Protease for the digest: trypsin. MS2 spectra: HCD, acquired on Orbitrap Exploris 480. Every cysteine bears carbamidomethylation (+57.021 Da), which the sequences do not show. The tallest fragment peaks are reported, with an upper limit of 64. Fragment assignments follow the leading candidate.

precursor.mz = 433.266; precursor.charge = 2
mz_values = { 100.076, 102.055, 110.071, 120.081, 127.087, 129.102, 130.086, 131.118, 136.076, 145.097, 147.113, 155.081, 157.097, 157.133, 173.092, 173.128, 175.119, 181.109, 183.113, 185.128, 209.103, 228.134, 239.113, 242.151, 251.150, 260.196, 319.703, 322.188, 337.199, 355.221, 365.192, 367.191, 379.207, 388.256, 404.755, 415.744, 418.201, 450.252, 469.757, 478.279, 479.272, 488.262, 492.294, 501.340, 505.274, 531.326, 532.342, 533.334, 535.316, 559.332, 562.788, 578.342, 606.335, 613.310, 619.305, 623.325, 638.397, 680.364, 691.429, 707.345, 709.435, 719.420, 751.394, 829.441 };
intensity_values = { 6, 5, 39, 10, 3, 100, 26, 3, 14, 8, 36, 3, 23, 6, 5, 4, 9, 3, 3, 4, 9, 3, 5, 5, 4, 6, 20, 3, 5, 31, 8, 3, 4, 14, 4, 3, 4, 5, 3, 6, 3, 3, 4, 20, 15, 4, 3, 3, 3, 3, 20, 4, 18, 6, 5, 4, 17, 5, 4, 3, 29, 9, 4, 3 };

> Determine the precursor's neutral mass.
The expression (m/z − 1.00728) × 2 evaluates to 864.517 Da.

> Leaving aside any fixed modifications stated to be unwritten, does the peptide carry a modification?
The answer is no.

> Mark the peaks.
{"imm H": 110.071, "a2": 129.102, "y1-NH3": 130.086, "y1": 147.113, "b2": 157.097, "AL-CO internal": 157.133, "AH-CO internal": 181.109, "AL internal": 185.128, "AH internal": 209.103, "b3": 228.134, "IGA internal": 242.151, "HI internal": 251.150, "y2": 260.196, "y6(2+)": 319.703, "AHI internal": 322.188, "a4": 337.199, "y7(2+)": 355.221, "b4": 365.192, "AHIG internal": 379.207, "y4": 388.256, "y8(2+)": 404.755, "b5": 478.279, "y5": 501.340, "a7": 578.342, "b7": 606.335, "y6": 638.397, "a8": 691.429, "y7": 709.435, "b8": 719.420}

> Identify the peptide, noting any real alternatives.
GVAHIGALK (confidence 99%)

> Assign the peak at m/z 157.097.
m/z 157.097, ion b2, the first 2 residues (GV), charge 1+.